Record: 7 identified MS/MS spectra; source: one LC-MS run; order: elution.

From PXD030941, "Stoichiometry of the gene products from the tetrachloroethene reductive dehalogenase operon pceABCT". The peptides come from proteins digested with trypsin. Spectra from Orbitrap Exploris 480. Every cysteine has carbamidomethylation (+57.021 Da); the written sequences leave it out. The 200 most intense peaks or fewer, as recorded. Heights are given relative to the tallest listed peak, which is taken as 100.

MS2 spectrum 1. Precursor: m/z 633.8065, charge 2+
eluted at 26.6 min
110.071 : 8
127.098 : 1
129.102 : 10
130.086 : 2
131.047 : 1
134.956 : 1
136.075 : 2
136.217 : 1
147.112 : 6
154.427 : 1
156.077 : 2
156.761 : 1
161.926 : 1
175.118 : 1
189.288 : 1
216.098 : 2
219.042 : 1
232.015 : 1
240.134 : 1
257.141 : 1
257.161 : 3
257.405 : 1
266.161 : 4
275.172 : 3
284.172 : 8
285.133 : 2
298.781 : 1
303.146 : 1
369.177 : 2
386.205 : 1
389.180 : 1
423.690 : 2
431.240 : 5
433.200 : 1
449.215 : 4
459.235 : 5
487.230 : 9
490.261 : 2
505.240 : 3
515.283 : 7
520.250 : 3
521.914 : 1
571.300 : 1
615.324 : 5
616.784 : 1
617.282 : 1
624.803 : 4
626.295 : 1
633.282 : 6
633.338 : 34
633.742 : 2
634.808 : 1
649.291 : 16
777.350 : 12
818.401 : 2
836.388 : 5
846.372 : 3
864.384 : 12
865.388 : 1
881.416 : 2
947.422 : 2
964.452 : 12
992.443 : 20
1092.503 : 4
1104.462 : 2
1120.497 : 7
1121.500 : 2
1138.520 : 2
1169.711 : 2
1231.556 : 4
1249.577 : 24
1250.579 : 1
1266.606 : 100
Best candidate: RYEAEQSQQK (confident)
Cleavages seen: 7 of 9; Observed mass: 1265.598 Da; Residues the ladder does not order: R1-E3
What each peak is:
129.102 → y1-18
130.086 → y1-17
136.075 → immonium Y
147.112 → y1
257.161 → y2-18
275.172 → y2
303.146 → b2-17
386.205 → y3-17
389.180 → b6(2+)
423.690 → b7-18(2+)
449.215 → b3
490.261 → y4
520.250 → b4
624.803 → parent-18(2+)
649.291 → b5
777.350 → b6
818.401 → y7
836.388 → a7
846.372 → b7-18
864.384 → b7
865.388 → b7 isotope
964.452 → a8
992.443 → b8
1092.503 → y9-18
1120.497 → b9
1121.500 → b9 isotope
1266.606 → parent

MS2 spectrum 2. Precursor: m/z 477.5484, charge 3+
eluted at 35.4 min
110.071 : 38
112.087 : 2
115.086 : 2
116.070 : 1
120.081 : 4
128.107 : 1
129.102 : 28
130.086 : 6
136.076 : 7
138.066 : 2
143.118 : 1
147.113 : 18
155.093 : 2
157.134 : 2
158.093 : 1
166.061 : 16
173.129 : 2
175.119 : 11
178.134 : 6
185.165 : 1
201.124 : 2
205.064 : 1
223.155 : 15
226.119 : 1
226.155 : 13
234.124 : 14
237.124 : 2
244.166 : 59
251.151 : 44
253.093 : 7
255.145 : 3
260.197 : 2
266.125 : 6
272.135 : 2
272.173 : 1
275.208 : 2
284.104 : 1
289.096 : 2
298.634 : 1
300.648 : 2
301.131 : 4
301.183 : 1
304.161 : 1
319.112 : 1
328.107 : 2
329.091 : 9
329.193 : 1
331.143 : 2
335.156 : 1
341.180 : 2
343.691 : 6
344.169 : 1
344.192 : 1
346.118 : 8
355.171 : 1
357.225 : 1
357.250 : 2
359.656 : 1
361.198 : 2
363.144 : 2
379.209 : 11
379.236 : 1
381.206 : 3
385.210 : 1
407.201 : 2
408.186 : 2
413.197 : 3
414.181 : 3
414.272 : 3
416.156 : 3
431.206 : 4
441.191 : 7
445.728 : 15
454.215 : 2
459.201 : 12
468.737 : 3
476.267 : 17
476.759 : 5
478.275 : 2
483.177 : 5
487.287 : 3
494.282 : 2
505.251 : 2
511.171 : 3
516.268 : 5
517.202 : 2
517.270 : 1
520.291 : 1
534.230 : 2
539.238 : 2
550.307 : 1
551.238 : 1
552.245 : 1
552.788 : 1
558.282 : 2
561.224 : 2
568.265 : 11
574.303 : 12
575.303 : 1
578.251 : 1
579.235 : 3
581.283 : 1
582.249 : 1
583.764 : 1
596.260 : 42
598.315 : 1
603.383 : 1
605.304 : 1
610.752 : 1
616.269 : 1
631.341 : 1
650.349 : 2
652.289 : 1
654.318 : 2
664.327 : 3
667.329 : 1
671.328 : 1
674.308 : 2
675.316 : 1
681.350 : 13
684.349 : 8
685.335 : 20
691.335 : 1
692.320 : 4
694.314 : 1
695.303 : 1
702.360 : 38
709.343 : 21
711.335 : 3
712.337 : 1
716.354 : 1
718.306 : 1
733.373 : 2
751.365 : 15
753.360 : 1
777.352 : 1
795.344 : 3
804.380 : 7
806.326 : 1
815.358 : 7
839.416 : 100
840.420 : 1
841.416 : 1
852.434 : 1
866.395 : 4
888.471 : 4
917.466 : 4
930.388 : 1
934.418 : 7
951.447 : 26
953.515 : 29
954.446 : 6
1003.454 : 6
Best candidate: VTYHDPCHM[Oxidation]VR (fairly confident)
Cleavages seen: 8 of 10; Observed mass: 1429.623 Da; Residues the ladder does not order: V1-T2, H8-M9
What each peak is:
110.071 → immonium H
112.087 → immonium R-17
136.076 → immonium Y
158.093 → y1-17
173.129 → a2
175.119 → y1
201.124 → b2
357.225 → y3-64
359.656 → y5(2+)
408.186 → y6(2+)
494.282 → y4-64
534.230 → y8(2+)
558.282 → y4
579.235 → b9(2+)
616.269 → b5
654.318 → y5-64
751.365 → y6-64
815.358 → y6
866.395 → y7-64
930.388 → y7
1003.454 → y8-64
Likely co-fragmented peptide: LHQCGLPK/2 at m/z 476.75, with y1 147.113, y2 244.166, b2 251.151, y3 357.250, b3 379.209, y4 414.272, b4 539.238, y5 574.303, b5 596.260, y6 702.360, b6 709.343, y7 839.416

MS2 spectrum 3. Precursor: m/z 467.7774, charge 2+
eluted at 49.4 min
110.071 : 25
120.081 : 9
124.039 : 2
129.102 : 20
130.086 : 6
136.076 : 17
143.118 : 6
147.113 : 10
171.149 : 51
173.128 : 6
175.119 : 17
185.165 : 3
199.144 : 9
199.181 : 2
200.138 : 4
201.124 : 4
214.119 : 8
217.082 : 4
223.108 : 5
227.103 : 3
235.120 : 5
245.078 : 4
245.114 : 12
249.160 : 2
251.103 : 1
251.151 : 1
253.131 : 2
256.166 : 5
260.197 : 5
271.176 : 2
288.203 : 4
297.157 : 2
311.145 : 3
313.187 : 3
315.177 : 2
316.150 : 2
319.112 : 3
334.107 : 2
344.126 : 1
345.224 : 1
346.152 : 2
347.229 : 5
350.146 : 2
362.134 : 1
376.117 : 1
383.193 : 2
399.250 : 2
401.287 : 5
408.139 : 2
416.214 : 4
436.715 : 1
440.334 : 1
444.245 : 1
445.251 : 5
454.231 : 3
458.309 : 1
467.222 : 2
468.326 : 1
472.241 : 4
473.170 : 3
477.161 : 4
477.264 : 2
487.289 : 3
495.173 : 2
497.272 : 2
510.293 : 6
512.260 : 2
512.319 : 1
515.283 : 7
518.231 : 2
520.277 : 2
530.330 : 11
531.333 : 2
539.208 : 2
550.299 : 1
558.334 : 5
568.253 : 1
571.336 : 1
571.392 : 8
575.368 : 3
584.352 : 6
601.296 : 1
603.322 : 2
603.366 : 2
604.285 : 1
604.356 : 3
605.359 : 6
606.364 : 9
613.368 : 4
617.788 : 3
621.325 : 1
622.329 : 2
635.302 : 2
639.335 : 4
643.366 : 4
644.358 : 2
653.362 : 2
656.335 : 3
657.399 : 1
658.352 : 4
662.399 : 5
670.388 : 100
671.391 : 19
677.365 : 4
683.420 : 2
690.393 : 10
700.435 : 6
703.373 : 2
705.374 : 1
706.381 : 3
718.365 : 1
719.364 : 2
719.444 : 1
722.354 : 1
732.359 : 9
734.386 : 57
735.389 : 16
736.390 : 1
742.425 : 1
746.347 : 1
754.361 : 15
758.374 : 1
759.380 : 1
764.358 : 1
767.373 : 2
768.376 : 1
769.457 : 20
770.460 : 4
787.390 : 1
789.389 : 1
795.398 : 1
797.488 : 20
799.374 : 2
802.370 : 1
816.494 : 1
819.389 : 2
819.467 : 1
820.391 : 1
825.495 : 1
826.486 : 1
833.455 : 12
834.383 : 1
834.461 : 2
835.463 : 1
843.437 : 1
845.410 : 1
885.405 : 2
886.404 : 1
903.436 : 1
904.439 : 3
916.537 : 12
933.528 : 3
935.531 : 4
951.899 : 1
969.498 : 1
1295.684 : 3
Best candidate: HPELLIGR (fairly confident)
Cleavages seen: 6 of 7; Observed mass: 933.540 Da; Residues the ladder does not order: I6-G7
What each peak is:
110.071 → immonium H
175.119 → y1
235.120 → b2
345.224 → y3
346.152 → b3-18
399.250 → y7(2+)
458.309 → y4
571.392 → y5
700.435 → y6
742.425 → b7-18
797.488 → y7

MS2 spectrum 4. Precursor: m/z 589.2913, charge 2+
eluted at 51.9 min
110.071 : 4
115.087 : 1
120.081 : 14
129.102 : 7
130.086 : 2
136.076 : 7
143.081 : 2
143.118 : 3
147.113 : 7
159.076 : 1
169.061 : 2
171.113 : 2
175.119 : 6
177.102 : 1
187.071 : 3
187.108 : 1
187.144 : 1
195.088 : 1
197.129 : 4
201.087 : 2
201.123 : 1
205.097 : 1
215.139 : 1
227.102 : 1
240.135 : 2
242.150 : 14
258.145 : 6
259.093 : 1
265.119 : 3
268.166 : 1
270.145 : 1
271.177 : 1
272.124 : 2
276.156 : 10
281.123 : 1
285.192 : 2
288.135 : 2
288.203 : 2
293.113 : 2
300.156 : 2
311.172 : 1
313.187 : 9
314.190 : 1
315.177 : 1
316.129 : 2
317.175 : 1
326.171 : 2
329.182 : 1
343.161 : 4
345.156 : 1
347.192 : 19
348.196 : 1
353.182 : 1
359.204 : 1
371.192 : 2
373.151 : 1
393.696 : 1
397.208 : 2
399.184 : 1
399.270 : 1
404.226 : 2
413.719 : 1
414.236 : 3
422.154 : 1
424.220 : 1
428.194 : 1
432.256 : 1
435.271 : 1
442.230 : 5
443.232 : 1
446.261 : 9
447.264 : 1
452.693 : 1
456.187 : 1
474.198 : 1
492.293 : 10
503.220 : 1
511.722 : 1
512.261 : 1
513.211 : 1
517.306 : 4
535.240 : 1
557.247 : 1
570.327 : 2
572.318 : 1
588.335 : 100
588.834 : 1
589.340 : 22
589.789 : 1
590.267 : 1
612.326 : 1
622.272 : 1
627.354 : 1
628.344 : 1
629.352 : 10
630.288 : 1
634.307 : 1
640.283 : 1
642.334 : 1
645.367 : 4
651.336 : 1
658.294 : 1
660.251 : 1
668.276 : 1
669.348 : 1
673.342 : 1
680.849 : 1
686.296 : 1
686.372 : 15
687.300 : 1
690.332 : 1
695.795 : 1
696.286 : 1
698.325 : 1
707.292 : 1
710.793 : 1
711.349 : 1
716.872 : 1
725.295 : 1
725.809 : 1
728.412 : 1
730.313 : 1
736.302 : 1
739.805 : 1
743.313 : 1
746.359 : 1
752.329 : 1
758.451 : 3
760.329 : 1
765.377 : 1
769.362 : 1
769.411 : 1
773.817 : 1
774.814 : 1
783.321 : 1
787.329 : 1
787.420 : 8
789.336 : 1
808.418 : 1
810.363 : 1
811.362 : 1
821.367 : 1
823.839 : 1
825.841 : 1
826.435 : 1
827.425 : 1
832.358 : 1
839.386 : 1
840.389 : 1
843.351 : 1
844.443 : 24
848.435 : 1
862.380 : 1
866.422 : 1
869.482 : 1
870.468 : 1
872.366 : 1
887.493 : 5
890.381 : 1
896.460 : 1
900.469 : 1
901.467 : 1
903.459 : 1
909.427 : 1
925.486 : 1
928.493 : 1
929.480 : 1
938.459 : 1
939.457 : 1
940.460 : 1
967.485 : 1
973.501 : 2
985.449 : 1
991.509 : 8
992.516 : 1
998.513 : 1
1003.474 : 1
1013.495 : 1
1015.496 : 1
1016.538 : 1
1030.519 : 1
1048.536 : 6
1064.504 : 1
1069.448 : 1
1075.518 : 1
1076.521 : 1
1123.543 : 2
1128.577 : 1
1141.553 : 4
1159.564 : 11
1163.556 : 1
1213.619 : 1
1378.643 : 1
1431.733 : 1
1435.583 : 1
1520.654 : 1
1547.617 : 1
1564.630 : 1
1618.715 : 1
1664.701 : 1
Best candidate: EGFGTGHGFLR (confident)
Cleavages seen: 10 of 10; Observed mass: 1176.568 Da; Residues the ladder does not order: none
What each peak is:
110.071 → immonium H
120.081 → immonium F
159.076 → a2
169.061 → b2-18
175.119 → y1
187.071 → b2
271.177 → y2-17
288.203 → y2
315.177 → y5(2+)
316.129 → b3-18
373.151 → b4-18
413.719 → y8-18(2+)
435.271 → y3
474.198 → b5-18
492.293 → y4
612.326 → y5-17
629.352 → y5
658.294 → a7
668.276 → b7-18
669.348 → y6-17
686.296 → b7
686.372 → y6
687.300 → b7 isotope
725.295 → b8-18
743.313 → b8
769.411 → y7-18
787.420 → y7
826.435 → y8-18
844.443 → y8
862.380 → a9
872.366 → b9-18
890.381 → b9
973.501 → y9-18
985.449 → b10-18
991.509 → y9
992.516 → y9 isotope
1030.519 → y10-18
1048.536 → y10

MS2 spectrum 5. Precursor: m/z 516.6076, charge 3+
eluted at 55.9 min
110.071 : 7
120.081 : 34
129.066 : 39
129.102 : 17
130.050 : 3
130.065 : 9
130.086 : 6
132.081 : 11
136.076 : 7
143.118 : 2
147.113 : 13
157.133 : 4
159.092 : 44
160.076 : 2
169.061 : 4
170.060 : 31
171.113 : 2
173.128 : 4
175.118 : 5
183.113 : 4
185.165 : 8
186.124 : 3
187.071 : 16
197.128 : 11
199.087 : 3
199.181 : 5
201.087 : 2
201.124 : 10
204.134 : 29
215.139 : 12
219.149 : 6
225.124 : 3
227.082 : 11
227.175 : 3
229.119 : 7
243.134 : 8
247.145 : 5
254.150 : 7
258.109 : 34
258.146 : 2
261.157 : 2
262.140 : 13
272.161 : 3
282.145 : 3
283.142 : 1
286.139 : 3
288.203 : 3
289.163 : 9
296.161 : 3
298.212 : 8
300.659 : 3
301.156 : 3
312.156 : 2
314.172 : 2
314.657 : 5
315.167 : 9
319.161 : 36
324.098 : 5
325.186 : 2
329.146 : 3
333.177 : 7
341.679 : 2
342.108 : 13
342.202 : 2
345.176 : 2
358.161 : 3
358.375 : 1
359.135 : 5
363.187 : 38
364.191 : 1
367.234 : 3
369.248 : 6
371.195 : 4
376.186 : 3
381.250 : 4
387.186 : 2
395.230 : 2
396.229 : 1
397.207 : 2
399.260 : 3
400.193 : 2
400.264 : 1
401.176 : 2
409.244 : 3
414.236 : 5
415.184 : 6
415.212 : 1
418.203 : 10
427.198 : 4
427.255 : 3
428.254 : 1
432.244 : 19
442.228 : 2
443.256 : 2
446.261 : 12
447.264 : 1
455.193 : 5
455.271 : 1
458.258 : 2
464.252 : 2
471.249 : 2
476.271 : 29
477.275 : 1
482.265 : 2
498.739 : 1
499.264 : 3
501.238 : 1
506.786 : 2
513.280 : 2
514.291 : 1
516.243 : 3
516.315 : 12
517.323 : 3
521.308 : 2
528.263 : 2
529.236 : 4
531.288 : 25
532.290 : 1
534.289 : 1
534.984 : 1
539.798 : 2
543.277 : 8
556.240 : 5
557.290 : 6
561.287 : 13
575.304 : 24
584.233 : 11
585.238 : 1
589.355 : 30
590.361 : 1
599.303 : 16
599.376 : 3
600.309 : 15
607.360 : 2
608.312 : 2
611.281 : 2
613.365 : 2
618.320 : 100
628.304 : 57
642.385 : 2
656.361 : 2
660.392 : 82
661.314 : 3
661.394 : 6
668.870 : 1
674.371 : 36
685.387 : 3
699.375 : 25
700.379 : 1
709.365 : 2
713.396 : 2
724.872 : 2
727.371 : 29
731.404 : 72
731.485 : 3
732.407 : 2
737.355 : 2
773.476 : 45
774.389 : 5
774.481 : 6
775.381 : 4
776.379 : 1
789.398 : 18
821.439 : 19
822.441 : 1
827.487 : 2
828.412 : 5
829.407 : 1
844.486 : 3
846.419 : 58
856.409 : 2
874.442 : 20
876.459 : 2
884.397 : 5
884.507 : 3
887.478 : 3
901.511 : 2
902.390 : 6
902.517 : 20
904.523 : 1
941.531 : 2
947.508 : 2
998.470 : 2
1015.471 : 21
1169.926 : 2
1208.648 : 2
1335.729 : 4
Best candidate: VDRQEVFVELEGK (confident)
Cleavages seen: 10 of 12; Observed mass: 1546.801 Da; Residues the ladder does not order: D2-Q4
What each peak is:
120.081 → immonium F
129.102 → y1-18
130.086 → y1-17
147.113 → y1
186.124 → y2-18
204.134 → y2
314.657 → b5(2+)
315.167 → y3-18
333.177 → y3
342.202 → VEL internal
376.186 → EVF internal
400.193 → DRQ internal
446.261 → y4
447.264 → y4 isotope
471.249 → VELE internal
499.264 → b4
513.280 → RQEV internal
529.236 → DRQE internal
557.290 → y5-18
575.304 → y5
600.309 → a5
611.281 → b5-17
628.304 → b5
656.361 → y6-18
674.371 → y6
699.375 → a6
700.379 → a6 isotope
709.365 → b6-18
724.872 → y12(2+)
727.371 → b6
821.439 → y7
822.441 → y7 isotope
874.442 → b7
Likely co-fragmented peptide: GAEIALITDK/2 at m/z 515.79, with b2 129.066, b3 258.109, y2 262.140, y3 363.187, b4 371.195, b5 442.228, y4 476.271, y5 589.355, y6 660.392, y7 773.476, y8 902.517

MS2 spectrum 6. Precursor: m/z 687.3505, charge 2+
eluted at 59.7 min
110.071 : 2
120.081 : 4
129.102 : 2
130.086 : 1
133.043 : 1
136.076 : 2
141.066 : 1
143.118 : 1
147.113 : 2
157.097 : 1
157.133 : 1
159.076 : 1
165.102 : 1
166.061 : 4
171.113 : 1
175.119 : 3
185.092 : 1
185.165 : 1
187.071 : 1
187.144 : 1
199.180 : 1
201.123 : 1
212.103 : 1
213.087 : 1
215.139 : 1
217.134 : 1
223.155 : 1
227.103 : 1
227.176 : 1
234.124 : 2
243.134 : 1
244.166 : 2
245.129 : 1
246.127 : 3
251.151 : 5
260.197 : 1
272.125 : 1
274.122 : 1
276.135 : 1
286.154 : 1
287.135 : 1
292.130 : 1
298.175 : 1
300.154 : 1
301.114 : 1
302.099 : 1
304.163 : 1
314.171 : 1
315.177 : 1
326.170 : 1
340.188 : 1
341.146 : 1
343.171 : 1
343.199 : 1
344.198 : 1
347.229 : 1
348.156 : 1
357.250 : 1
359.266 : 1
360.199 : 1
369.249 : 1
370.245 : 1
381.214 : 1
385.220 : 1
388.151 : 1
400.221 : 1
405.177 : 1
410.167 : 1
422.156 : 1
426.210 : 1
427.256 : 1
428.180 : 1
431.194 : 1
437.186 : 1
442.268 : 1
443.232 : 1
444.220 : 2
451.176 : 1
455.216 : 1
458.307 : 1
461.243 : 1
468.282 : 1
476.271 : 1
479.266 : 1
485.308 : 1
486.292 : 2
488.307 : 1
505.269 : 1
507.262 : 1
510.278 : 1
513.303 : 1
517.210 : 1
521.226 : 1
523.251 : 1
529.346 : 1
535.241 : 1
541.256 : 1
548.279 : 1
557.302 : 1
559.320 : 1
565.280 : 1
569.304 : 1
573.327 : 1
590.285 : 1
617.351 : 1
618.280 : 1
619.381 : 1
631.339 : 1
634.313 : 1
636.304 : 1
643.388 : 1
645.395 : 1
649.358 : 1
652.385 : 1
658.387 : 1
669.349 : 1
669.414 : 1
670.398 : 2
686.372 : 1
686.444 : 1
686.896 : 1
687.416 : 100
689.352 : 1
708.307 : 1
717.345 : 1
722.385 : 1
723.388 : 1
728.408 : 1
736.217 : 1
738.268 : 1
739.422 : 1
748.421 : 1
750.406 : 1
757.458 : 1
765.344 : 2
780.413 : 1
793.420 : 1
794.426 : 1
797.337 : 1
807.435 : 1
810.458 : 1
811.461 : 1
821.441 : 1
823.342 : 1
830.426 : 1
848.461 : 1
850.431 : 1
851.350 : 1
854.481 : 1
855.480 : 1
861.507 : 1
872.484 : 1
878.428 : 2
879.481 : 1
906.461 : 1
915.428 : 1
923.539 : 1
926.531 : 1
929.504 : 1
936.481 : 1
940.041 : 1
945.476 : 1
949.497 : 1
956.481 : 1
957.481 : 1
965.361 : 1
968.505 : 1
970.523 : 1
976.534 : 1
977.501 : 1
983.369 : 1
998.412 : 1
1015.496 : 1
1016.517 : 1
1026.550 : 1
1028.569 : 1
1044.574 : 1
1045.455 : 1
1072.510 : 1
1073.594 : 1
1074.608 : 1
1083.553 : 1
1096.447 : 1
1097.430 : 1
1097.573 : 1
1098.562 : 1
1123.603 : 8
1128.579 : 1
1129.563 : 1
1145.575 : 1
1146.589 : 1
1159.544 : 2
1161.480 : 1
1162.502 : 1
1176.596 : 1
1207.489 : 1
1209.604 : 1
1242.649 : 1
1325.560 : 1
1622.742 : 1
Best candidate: GENPDLEYVIPK (fairly confident)
Cleavages seen: 9 of 11; Observed mass: 1372.686 Da; Residues the ladder does not order: G1-E2, Y8-V9
What each peak is:
129.102 → y1-18
130.086 → y1-17
136.076 → immonium Y
147.113 → y1
159.076 → a2
187.071 → b2
244.166 → y2
301.114 → b3
357.250 → y3
619.381 → y5
748.421 → y6
861.507 → y7
976.534 → y8
1073.594 → y9
Likely co-fragmented peptide: FQEFATYPEIK/2 at m/z 686.84, with y2 260.197, b2 276.135, b3 405.177, y4 486.292, y5 649.358, y6 750.406, y7 821.441, y8 968.505

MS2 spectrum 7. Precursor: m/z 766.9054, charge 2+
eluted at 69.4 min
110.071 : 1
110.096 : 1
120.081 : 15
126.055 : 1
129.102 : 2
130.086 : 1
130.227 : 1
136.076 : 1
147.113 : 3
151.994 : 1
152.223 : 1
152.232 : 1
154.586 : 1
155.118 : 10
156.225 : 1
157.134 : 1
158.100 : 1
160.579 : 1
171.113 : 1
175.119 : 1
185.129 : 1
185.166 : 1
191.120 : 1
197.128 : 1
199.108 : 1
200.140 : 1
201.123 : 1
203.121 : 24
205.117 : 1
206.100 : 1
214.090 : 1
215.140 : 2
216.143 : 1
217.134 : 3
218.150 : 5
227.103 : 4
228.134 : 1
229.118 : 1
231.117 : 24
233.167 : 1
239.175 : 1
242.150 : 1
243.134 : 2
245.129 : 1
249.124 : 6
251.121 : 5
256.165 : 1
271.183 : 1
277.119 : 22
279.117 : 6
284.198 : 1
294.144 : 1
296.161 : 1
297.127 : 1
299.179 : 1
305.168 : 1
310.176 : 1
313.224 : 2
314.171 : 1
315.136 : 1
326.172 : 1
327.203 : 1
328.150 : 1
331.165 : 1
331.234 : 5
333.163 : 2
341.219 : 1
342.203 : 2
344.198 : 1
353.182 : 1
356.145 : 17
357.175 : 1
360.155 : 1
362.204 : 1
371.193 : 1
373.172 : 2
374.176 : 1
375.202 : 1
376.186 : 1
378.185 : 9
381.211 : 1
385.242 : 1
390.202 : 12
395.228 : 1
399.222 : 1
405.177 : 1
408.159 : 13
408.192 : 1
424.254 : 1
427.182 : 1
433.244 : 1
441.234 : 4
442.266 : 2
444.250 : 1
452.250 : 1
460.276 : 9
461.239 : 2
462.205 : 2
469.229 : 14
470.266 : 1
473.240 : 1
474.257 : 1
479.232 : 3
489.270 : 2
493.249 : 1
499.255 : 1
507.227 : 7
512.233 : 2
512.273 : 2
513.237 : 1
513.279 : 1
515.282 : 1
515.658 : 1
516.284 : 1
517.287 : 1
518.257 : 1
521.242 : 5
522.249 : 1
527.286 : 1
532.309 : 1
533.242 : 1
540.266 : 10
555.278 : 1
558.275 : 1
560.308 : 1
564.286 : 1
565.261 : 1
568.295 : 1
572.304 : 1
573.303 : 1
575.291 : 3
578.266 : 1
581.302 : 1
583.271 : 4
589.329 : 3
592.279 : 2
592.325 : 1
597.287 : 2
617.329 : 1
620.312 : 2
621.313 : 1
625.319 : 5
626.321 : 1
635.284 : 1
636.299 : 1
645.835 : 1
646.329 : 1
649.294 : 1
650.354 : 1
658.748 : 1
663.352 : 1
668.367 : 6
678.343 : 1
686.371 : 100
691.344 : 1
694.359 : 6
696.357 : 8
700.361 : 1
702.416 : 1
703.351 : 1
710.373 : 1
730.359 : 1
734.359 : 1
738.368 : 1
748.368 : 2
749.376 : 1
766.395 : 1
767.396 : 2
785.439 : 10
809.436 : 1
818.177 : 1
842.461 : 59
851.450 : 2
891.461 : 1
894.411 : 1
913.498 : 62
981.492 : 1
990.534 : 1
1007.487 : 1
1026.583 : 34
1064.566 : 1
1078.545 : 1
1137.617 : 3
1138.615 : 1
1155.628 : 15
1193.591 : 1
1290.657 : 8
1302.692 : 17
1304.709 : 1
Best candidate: VMFELAGVPEEIAK (confident)
Cleavages seen: 11 of 13; Observed mass: 1531.796 Da; Residues the ladder does not order: V1-M2, P9-E10
What each peak is:
120.081 → immonium F
129.102 → y1-18
130.086 → y1-17
147.113 → y1
157.134 → LA-28 internal
185.129 → LA internal
197.128 → VP internal
199.108 → PE-28 internal
200.140 → y2-18
201.123 → y2-17
203.121 → a2
215.140 → EL-28 internal
216.143 → EL-28 internal isotope
218.150 → y2
227.103 → PE internal
228.134 → AGV internal
231.117 → b2
242.150 → LAG internal
243.134 → EL internal
249.124 → FE-28 internal
251.121 → MF-28 internal
277.119 → FE internal
279.117 → MF internal
296.161 → ELA-18 internal
313.224 → y3-18
314.171 → ELA internal
326.172 → VPE internal
331.234 → y3
341.219 → LAGV internal
356.145 → PEE internal
371.193 → ELAG internal
378.185 → b3
390.202 → FEL internal
408.159 → MFE internal
442.266 → y4-18
460.276 → y4
461.239 → FELA internal
469.229 → PEEI internal
479.232 → a4
507.227 → b4
521.242 → MFEL internal
522.249 → MFEL internal isotope
540.266 → PEEIA internal
620.312 → b5
621.313 → b5 isotope
663.352 → a6
668.367 → y6-18
686.371 → y6
691.344 → b6
730.359 → b7-18
748.368 → b7
749.376 → b7 isotope
785.439 → y7
842.461 → y8
913.498 → y9
1026.583 → y10
1137.617 → y11-18
1138.615 → y11-18 isotope
1155.628 → y11
1302.692 → y12
Likely co-fragmented peptide: FPPENVLDELAYK/2 at m/z 767.89, with b2 245.129, y2 310.176, y3 381.211, y6 738.368, y7 851.450, y9 1064.566, y11 1290.657